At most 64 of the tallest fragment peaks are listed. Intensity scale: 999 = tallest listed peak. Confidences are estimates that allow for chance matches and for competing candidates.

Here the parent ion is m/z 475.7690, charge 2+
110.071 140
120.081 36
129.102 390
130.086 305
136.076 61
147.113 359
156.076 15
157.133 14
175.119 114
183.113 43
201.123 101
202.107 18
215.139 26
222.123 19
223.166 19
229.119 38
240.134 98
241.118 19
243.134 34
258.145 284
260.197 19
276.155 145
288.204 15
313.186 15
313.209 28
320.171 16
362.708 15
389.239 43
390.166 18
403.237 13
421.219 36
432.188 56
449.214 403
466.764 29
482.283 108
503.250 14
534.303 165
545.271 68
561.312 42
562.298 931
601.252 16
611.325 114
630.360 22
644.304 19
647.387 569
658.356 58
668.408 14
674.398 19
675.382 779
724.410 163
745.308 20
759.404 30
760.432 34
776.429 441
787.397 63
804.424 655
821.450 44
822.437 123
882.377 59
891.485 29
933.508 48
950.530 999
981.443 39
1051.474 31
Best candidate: RYEIIEK (98%)
Chemical formula: C43H71N11O13
Precursor error: +0.2 ppm
Explained intensity: 79%
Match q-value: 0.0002
Specificity: one end was not made by the enzyme
Ion assignments:
ion	m/z
y1-H2O+	129.102
y1-NH3+	130.086
Imm-Y	136.076
y1+	147.113
int(EI-CO)	215.139
int(EI)	243.134
y2-H2O+	258.145
y2+	276.155
b2+	320.171
y3+	389.239
a3+	421.219
b3-NH3+	432.188
b3+	449.214
prec-H2O++	466.764
a4+	534.303
b4-NH3+	545.271
b4+	562.298
a5+	647.387
b5-NH3+	658.356
b5+	675.382
a6+	776.429
b6-NH3+	787.397
b6+	804.424
prec+	950.530

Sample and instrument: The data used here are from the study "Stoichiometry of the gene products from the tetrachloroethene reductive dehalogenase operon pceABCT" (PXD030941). Proteolytic enzyme: trypsin. The data come from Orbitrap Exploris 480.